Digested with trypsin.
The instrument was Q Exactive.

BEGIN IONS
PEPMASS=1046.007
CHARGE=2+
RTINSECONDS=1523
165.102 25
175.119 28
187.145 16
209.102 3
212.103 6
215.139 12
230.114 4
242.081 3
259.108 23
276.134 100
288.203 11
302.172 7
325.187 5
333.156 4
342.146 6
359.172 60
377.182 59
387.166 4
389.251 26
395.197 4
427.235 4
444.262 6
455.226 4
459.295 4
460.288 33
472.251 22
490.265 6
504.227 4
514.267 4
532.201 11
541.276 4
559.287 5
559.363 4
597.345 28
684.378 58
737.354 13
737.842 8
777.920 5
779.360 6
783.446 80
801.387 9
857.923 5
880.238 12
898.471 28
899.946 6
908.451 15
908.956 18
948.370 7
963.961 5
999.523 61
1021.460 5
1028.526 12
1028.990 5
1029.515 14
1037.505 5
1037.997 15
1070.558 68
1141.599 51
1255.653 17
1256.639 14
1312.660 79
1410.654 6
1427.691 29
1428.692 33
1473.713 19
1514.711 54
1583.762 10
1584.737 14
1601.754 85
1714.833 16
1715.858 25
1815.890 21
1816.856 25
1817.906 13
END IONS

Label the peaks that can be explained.
175.119 y1 +R
288.203 y2 +I
389.251 y3 +T
460.288 y4 +A
597.345 y5 +H
684.378 y6 +S
783.446 y7 +V
898.471 y8 +D
999.523 y9 +T
1070.558 y10 +A
1141.599 y11 +A
1255.653 y12 +N
1312.660 y13 +G
1427.691 y14 +D
1514.711 y15 +S
1601.754 y16 +S
801.387 y16^2
1714.833 y17 +L
857.923 y17^2
1815.890 y18 +T
908.451 y18^2
276.134 b2 +FQ
377.182 b3 +T
490.265 b4 +L
779.360 b7 +SSD
1021.460 b10 +GNA
1410.654 y14-NH3
1584.737 y16-NH3
963.961 y19-NH3^2
259.108 b2-NH3
359.172 b3-H2O
472.251 b4-H2O
559.287 b5-H2O
1037.505 parent-NH3^2
187.145 internal TL-CO
209.102 internal HA
212.103 internal QT-H2O
215.139 internal TL
230.114 internal QT
302.172 internal TLS
908.956 y18^2 isotope
1428.692 y14 isotope

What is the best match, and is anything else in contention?
FQTLSSDGNAATDVSHATIR 0.99